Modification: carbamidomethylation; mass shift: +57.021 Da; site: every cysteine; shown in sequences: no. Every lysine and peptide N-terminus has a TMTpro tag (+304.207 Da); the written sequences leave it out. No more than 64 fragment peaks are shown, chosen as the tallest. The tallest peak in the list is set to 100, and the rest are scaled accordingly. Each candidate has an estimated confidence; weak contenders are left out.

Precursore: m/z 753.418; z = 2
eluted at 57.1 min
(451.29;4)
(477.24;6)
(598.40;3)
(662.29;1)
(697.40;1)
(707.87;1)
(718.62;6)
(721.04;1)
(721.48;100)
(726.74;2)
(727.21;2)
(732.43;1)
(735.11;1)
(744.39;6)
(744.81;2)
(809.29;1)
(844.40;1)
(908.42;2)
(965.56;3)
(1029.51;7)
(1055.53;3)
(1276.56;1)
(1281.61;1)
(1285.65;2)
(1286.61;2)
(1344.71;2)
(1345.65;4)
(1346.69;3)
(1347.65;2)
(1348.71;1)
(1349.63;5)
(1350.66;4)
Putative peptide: GDGGAM(+15.99)VFK, very strong, 99%
Share of listed intensity explained: 19%
Bond coverage: 5 of 8
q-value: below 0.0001
From protein: Htaa domain-containing protein (KY5_2268c, A0A291Q6Z4)
Position in protein: 165-173
Organism: Streptomyces formicae
Precursor neutral mass: 1504.821 Da
Order not fixed by the main ion series: G1-D2, G3-A5
What each peak is:
451.29,y_1
477.24,b_2
598.40,y_2
662.29,b_5
697.40,y_3
744.39,precursor-H2O++
908.42,b_7
1029.51,y_7
1055.53,b_8

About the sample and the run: The sample under study is from Streptomyces formicae. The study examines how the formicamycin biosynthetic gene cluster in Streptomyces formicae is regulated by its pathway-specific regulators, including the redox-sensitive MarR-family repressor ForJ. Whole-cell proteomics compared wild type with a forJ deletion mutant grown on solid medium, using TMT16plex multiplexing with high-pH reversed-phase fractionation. Sample conditions: material: whole-cell biomass; medium: SFM agar; time: 5 days growth. The digest was prepared with trypsin. Fragmentation: CID; instrument: Orbitrap Eclipse. Fragment m/z values are accurate only to about 0.5.